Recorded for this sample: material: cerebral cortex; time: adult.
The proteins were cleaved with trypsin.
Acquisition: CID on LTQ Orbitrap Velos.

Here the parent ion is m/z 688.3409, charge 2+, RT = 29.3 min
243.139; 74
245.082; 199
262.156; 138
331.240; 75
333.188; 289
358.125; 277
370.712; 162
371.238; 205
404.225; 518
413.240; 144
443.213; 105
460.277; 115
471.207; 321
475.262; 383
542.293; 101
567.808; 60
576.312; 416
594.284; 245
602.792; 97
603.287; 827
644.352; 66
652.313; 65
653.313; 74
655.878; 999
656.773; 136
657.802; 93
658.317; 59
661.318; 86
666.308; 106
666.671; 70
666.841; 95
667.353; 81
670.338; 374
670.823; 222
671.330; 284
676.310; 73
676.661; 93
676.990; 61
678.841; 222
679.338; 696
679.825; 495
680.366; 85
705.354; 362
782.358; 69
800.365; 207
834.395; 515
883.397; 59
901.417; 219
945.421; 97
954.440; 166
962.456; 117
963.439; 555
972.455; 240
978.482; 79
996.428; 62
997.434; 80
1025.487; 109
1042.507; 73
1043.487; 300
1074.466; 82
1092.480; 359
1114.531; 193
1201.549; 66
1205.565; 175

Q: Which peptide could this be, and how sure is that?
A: AVLEQ[+0.9840]EETAAASR 99%

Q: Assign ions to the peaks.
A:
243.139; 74 ?
245.082; 199 ?
262.156; 138 ?
331.240; 75 ?
333.188; 289 y_3
358.125; 277 ?
370.712; 162 ?
371.238; 205 ?
404.225; 518 y_4
413.240; 144 b_4
443.213; 105 ?
460.277; 115 ?
471.207; 321 ?
475.262; 383 y_5
542.293; 101 ?
567.808; 60 ?
576.312; 416 y_6
594.284; 245 y_11-H2O 2+
602.792; 97 ?
603.287; 827 y_11 2+
644.352; 66 ?
652.313; 65 ?
653.313; 74 b_6-H2O
655.878; 999 ?
656.773; 136 ?
657.802; 93 ?
658.317; 59 ?
661.318; 86 ?
666.308; 106 ?
666.671; 70 ?
666.841; 95 ?
667.353; 81 ?
670.338; 374 ?
670.823; 222 ?
671.330; 284 b_6
676.310; 73 ?
676.661; 93 ?
676.990; 61 ?
678.841; 222 ?
679.338; 696 precursor-H2O 2+
679.825; 495 precursor-NH3 2+
680.366; 85 ?
705.354; 362 y_7
782.358; 69 b_7-H2O
800.365; 207 b_7
834.395; 515 y_8
883.397; 59 b_8-H2O
901.417; 219 b_8
945.421; 97 y_9-H2O
954.440; 166 b_9-H2O
962.456; 117 ?
963.439; 555 y_9
972.455; 240 b_9
978.482; 79 ?
996.428; 62 ?
997.434; 80 ?
1025.487; 109 b_10-H2O
1042.507; 73 ?
1043.487; 300 b_10
1074.466; 82 y_10-H2O
1092.480; 359 y_10
1114.531; 193 b_11
1201.549; 66 b_12
1205.565; 175 y_11

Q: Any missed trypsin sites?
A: No site was missed.